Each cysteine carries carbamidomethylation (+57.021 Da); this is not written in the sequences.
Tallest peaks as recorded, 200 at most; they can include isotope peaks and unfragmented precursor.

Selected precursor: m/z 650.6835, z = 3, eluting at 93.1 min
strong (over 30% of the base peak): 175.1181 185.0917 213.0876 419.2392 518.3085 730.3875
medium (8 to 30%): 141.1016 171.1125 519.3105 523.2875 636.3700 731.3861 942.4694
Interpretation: VAPPTINITTPDPDVPFR [probable, 90%]
PTMs: none
Elemental formula: C89H140N22O27
Calculated mass: 1949.0258 Da
Error: +1.5 ppm
Share of listed intensity explained: 98%
Backbone bonds with an ion: 6 of 17
Neutral mass: 1949.029 Da
Assignments: b2 at 171.11; y1 at 175.12; internal PD-CO at 185.09; internal PD at 213.09; y3 at 419.24; y4 at 518.31; y4 isotope at 519.31; internal PPTIN at 523.29; internal PPTINI at 636.37; y6 at 730.39; y6 isotope at 731.39; y8 at 942.47

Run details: Sample from Microbacterium sp. LEw-1055. Conditions of this sample: strain: Viu22. The sample was digested using trypsin. Measured on Q Exactive HF.